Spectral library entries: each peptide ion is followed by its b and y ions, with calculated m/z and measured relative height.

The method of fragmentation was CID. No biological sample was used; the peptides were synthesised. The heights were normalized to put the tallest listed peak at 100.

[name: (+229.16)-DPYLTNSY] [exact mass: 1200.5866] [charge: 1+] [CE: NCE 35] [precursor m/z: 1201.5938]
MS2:
345.197 | 21.0 b1
442.250 | 6.0 b2
484.204 | 2.0 y4
597.288 | 4.0 y5
605.313 | 55.0 b3
718.397 | 100.0 b4
819.445 | 54.0 b5
857.404 | 82.0 y7
933.488 | 85.0 b6
1020.520 | 90.0 b7
$$$$

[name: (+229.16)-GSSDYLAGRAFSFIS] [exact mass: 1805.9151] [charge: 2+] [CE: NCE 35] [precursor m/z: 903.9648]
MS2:
287.192 | 1.0 b1
374.224 | 3.0 b2
461.256 | 4.0 b3
478.253 | 2.0 y9++
568.799 | 11.0 b9++
576.283 | 73.0 b4
604.317 | 3.0 b10++
677.851 | 10.0 b11++
721.367 | 16.0 b12++
739.346 | 17.0 b5
794.901 | 87.0 b13++
827.441 | 3.0 y7
851.444 | 100.0 b14++
852.430 | 23.0 b6
884.462 | 7.0 y8
923.467 | 14.0 b7
955.500 | 11.0 y9
980.489 | 5.0 b8
1068.584 | 7.0 y10
1136.590 | 2.0 b9
1231.647 | 71.0 y11
1346.674 | 3.0 y12
1354.695 | 2.0 b11
1433.706 | 3.0 y13
1441.727 | 1.0 b12
1520.738 | 3.0 y14
1588.796 | 3.0 b13
$$$$

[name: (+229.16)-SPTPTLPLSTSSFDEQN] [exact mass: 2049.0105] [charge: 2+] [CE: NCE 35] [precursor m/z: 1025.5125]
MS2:
317.202 | 2.0 b1
505.189 | 3.0 y4
515.303 | 17.0 b3
652.257 | 2.0 y5
713.403 | 10.0 b5
739.289 | 4.0 y6
826.321 | 100.0 y7
927.369 | 5.0 y8
1014.401 | 3.0 y9
1036.624 | 11.0 b8
1123.656 | 6.0 b9
1224.538 | 80.0 y11
1311.736 | 6.0 b11
1337.622 | 6.0 y12
1398.768 | 3.0 b12
1535.722 | 14.0 y14
1545.836 | 7.0 b13
1660.863 | 2.0 b14
1733.823 | 3.0 y16
1789.906 | 3.0 b15
$$$$

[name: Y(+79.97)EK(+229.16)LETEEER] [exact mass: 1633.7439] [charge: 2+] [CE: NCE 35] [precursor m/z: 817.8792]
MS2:
304.162 | 40.0 y2
373.080 | 3.0 b2
396.672 | 2.0 y6++
433.204 | 26.0 y3
537.260 | 2.0 b6++
562.247 | 9.0 y4
601.781 | 5.0 b7++
631.843 | 100.0 y8++
663.294 | 57.0 y5
666.302 | 3.0 b8++
696.364 | 6.0 y9++
730.337 | 34.0 b3
792.337 | 33.0 y6
843.422 | 23.0 b4
905.421 | 22.0 y7
972.464 | 55.0 b5
1073.512 | 2.0 b6
1202.554 | 18.0 b7
1262.679 | 1.0 y8
1331.597 | 45.0 b8
1391.722 | 1.0 y9
1460.640 | 27.0 b9
$$$$

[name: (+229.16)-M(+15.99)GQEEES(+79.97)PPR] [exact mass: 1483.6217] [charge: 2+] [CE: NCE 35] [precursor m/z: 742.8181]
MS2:
272.172 | 2.0 y2
333.136 | 1.0 y5++
369.224 | 100.0 y3
377.206 | 3.0 b1
434.227 | 1.0 b2
536.223 | 4.0 y4
562.286 | 2.0 b3
665.265 | 5.0 y5
691.328 | 6.0 b4
794.308 | 2.0 y6
820.371 | 10.0 b5
949.413 | 12.0 b6
1108.431 | 3.0 y9
1116.412 | 2.0 b7
$$$$

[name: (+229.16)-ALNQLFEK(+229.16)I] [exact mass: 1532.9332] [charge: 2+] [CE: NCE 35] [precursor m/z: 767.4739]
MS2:
301.207 | 24.0 b1
414.291 | 19.0 b2
489.360 | 43.0 y2
528.334 | 23.0 b3
617.374 | 2.0 y8++
618.402 | 23.0 y3
656.393 | 47.0 b4
701.927 | 100.0 b8++
769.477 | 8.0 b5
878.555 | 33.0 y5
916.545 | 24.0 b6
1006.613 | 19.0 y6
1045.588 | 45.0 b7
1120.656 | 40.0 y7
1233.740 | 27.0 y8
$$$$